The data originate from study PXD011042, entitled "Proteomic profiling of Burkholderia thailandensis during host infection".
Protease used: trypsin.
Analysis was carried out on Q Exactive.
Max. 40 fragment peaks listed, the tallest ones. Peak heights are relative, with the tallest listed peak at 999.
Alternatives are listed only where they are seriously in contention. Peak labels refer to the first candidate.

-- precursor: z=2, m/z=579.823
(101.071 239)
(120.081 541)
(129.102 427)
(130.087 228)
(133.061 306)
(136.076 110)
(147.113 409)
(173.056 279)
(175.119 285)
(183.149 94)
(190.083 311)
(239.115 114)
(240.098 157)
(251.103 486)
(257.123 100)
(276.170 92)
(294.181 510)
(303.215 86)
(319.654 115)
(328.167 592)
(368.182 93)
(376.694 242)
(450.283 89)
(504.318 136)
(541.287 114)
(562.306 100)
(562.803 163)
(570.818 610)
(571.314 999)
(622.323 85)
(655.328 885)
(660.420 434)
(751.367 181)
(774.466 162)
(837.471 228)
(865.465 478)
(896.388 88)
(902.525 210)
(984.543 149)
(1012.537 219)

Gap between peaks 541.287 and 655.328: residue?
A gap of 114.041 fits asparagine (N), residue mass 114.043.

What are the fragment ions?
Q immonium (101.07) | F immonium (120.08) | y1-H2O (129.10) | y1-NH3 (130.09) | y1 (147.11) | int QQ (257.12) | y2-H2O (276.17) | y2 (294.18) | b5-NH3^2+ (319.65) | b5^2+ (328.17) | b6-NH3^2+ (368.18) | b6^2+ (376.69) | y4 (504.32) | b4 (541.29) | precursor-H2O^2+ (570.82) | precursor-NH3^2+ (571.31) | b5 (655.33) | a7 (837.47) | b7 (865.47) | a8 (984.54) | b8 (1012.54)

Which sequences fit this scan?
  RQQQNPLFK, 98%

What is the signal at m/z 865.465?
The peak at m/z 865.465 is assigned to b7, which represents the first 7 residues (RQQQNPL), charge 1+.

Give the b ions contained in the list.
b4, b5, b6, b7 and b8.

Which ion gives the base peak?
For m/z 571.314, the assignment is precursor-NH3^2+: the whole peptide after loss of ammonia.